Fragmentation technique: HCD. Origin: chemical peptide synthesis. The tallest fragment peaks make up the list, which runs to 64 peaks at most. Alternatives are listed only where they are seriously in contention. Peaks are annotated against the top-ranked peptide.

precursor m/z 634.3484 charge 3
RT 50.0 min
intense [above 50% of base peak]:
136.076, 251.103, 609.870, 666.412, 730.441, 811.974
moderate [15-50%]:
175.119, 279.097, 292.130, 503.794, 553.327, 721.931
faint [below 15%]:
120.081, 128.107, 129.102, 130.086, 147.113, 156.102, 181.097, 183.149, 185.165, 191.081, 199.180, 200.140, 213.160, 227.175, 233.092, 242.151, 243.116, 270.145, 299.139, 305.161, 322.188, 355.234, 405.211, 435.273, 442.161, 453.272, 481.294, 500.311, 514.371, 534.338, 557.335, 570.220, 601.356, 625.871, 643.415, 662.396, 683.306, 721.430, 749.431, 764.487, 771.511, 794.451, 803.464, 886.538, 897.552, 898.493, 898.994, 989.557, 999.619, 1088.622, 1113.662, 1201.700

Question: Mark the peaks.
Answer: y1 +R (175.119); y2 +F (322.188); y3 +I (435.273); y4 +V (534.338); y5 +Q (662.396); y6 +S (749.431); y7++ +R (453.272); y8++ +T (503.794); y9++ +V (553.327); y10++ +L (609.870); y11++ +L (666.412); y12++ +Q (730.441); y13++ +Y (811.974); b2 +DY (279.097); b3 +Y (442.161); b4 +Q (570.220); b5 +L (683.306); y2-NH3 (305.161); y8-NH3 (989.557); y9-NH3 (1088.622); y10-NH3 (1201.700); y10-NH3++ (601.356); y12-H2O++ (721.430); y12-NH3++ (721.931); y13-NH3++ (803.464); a2 (251.103); internal LV-CO (185.165); internal LL-CO (199.180); internal LV (213.160); internal LL (227.175); internal QL (242.151); internal YQ (292.130); internal QLL (355.234); internal YQL (405.211); Imm-F (120.081); Imm-Y (136.076)

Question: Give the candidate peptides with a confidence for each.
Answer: DYYQLLVTRSQVIFR
Probability correct: 0.99

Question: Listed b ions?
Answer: b2, b3, b4 and b5.

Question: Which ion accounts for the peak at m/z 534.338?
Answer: m/z 534.338, ion y4, the last 4 residues (VIFR), charge 1+.